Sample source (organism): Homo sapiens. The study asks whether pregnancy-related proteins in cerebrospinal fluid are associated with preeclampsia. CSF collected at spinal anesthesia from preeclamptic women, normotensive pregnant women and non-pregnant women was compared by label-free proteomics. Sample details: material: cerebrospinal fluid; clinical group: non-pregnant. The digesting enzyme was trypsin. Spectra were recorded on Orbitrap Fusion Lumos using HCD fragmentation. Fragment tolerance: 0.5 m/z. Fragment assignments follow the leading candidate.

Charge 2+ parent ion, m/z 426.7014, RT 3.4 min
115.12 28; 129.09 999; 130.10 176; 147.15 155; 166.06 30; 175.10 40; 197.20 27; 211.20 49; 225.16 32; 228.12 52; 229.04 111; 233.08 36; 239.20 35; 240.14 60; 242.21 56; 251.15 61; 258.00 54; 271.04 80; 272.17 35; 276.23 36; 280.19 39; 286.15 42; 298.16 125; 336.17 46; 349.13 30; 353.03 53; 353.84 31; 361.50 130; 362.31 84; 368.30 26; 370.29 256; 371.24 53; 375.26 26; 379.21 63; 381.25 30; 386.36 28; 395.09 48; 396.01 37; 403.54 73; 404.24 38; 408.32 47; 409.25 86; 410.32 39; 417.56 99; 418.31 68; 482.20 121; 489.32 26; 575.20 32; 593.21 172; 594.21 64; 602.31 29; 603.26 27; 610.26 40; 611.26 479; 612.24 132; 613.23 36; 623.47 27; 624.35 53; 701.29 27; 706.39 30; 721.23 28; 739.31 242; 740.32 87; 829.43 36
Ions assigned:
y1 +K	147.15
y3 +TM	379.21
y4 +C	482.20
y5²⁺ +I	298.16
b2 +QE	258.00
b5 +ICT	575.20
y1-H2O	129.09
b2-H2O	240.14
precursor-H2O²⁺	417.56
Suggested sequence: QEICTMK (90%)
Modified residues: none | Formula: C34H61N9O12S2 | Cleavages seen: 5 of 6 | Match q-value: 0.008 | Observed mass: 851.388 Da | Stretches of unproven order: Q1-E2